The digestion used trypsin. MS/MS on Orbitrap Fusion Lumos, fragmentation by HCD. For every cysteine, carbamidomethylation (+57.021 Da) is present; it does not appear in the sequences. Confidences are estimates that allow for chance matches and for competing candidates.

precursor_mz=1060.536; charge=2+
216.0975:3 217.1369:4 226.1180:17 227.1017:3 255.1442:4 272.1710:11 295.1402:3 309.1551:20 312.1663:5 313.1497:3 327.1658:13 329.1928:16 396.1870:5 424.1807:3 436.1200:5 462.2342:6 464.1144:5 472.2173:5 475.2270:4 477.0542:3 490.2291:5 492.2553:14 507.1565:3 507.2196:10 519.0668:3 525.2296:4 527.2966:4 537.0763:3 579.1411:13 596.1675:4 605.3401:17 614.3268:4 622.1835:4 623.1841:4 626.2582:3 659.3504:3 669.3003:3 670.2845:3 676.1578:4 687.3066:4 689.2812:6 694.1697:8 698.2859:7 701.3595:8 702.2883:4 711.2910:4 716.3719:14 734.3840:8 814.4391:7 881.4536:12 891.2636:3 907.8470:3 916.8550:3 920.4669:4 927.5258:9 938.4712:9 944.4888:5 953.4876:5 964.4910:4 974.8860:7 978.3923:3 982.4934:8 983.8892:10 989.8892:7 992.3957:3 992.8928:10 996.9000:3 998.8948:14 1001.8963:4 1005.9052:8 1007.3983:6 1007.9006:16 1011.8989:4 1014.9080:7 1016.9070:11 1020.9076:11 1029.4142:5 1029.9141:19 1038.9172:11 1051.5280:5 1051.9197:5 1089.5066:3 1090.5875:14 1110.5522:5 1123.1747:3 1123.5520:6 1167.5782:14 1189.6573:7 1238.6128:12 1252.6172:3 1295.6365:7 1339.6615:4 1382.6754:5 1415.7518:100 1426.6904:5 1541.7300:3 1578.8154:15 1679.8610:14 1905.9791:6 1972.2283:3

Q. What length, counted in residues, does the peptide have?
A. 19 residues long.

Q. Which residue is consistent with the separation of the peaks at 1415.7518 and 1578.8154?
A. The separation is 163.0636, consistent with tyrosine (Y) at residue mass 163.0633.

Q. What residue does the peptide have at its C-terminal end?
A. Arginine, symbol R.

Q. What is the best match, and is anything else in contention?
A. {"QSPQTYPEVYLLSSPTGPR": "secure, 99%"}

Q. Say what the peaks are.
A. 1415.7518: y_13, 309.1551: int. PQT-H2O, 329.1928: y_3, 1578.8154: y_14, 1679.8610: y_15, 1090.5875: y_10, 327.1658: int. PQT, 272.1710: y_2, 927.5258: y_9, 701.3595: y_7, 1189.6573: y_11, 814.4391: y_8, 1051.5280: parent-H2O++, 490.2291: int. PQTY, 312.1663: y_3-NH3, 525.2296: b_5-NH3, 687.3066: b_6-H2O, 614.3268: y_6, 527.2966: y_5, 255.1442: y_2-NH3, 295.1402: b_3-H2O, 313.1497: b_3, 216.0975: b_2, 424.1807: b_4-NH3

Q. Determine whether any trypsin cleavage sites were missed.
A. No missed sites.

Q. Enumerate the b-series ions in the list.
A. b2 and b3.

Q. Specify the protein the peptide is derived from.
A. Ubiquitin-like domain-containing protein (CTHT_0068080, G0SGZ2, Chaetomium thermophilum), residues 436 to 454.